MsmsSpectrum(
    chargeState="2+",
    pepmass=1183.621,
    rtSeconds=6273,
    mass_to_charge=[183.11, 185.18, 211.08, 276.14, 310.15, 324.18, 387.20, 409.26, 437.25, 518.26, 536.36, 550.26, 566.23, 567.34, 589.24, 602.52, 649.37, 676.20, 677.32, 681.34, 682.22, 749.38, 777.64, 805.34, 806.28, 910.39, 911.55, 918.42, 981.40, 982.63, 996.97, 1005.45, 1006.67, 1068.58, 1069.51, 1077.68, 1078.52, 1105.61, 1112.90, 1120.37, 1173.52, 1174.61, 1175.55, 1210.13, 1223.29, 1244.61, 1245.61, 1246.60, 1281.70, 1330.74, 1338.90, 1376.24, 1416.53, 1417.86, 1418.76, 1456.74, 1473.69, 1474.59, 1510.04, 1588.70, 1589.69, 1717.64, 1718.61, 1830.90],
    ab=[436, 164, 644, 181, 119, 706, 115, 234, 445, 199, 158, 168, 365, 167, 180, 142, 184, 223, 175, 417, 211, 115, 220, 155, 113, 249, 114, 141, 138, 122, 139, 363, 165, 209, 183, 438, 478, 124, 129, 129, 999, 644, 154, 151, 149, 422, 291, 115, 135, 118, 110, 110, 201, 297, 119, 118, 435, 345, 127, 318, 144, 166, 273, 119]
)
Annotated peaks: y2+ = 276.14, y4+ = 518.26, y5+ = 589.24, y6+ = 676.20, y7+ = 805.34, y8+ = 918.42, y9+ = 1005.45, y11+ = 1173.52, y12+ = 1244.61, y14+ = 1416.53, y15+ = 1473.69, y16+ = 1588.70, y17+ = 1717.64, y21++ = 1077.68, b3+ = 310.15, b5+ = 536.36, b6+ = 649.37, y3-H2O+ = 387.20, y21-H2O++ = 1068.58, a2+ = 185.18, y18+ or b19-H2O+ = 1830.90, y12+ iso1 = 1245.61, y15+ iso1 = 1474.59, y16+ iso1 = 1589.69
Best candidate: LVPLLLEDGGDAPASLESALEEK
Match confidence: 99%
Next best: n/a
Mods: none; Share of listed intensity explained: 41%; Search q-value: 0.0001; Source protein: Cytoplasmic dynein 1 heavy chain 1 (dync1h1.L, A0A1L8F9X9); Precursor neutral mass: 2365.227 Da; Order taken from the database: L1-V2, G10-D11, P13-A14, L20-E21, E22-K23

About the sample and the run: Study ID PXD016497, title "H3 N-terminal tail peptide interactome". Species of origin: Xenopus laevis. Experimental condition: material: egg extract; extract: biotinylated H3.3 N-terminal tail peptide pull-down, streptavidin beads. Digested with trypsin. The mass spectrometer used was Orbitrap Fusion, with HCD as the fragmentation method. The fragment scans are low resolution (about ±0.5 m/z).